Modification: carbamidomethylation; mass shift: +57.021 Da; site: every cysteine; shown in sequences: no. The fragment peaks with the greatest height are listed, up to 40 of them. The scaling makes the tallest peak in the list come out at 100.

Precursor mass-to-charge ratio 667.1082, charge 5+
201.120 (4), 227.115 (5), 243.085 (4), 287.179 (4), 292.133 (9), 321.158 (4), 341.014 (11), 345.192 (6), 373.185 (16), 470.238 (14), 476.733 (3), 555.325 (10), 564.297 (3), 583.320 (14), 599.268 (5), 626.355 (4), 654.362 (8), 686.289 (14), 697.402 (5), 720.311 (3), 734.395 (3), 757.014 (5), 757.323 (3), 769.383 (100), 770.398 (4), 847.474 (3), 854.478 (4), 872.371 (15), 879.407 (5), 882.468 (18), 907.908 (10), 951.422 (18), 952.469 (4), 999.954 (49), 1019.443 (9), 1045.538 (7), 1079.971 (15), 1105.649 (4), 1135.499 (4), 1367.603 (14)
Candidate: RSEPIADLYQCPSGFSRPNHFWSTCYR (0.99)
PTMs: only the fixed ones | Molecular formula: C147H211N43O43S2 | From protein: C-type lectin domain-containing protein (GSONMT00064360001, A0A060W1N4) | Species: Oncorhynchus mykiss | Residues whose order the peaks leave open: R1-E3, F15-R17, P18-H20, T24-R27
What each peak is:
201.120 4 ?
227.115 5 b2-NH3
243.085 4 ?
287.179 4 ?
292.133 9 ?
321.158 4 y2-NH3
341.014 11 ?
345.192 6 a3
373.185 16 b3
470.238 14 b4
476.733 3 ?
555.325 10 a5
564.297 3 ?
583.320 14 b5
599.268 5 y4
626.355 4 ?
654.362 8 b6
686.289 14 y5
697.402 5 ?
720.311 3 y17³⁺
734.395 3 ?
757.014 5 ?
757.323 3 ?
769.383 100 b7
770.398 4 ?
847.474 3 ?
854.478 4 a8
872.371 15 y6
879.407 5 y13²⁺
882.468 18 b8
907.908 10 y14²⁺
951.422 18 y15²⁺
952.469 4 ?
999.954 49 y16²⁺
1019.443 9 y7
1045.538 7 b9
1079.971 15 y17²⁺
1105.649 4 ?
1135.499 4 y18-NH3²⁺
1367.603 14 y10

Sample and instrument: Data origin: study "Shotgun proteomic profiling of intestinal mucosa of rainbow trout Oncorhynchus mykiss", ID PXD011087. Source species: Oncorhynchus mykiss. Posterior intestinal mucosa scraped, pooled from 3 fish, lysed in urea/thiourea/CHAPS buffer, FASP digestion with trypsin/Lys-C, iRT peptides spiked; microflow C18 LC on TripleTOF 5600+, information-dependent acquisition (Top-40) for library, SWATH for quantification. Conditions of this sample: material: posterior intestinal mucosa; treatment: mock exposure (sterile tryptic soya broth); time: 3 days post exposure; extract: FASP tryptic digest. The sample was digested using trypsin. Spectra were acquired on TripleTOF 5600.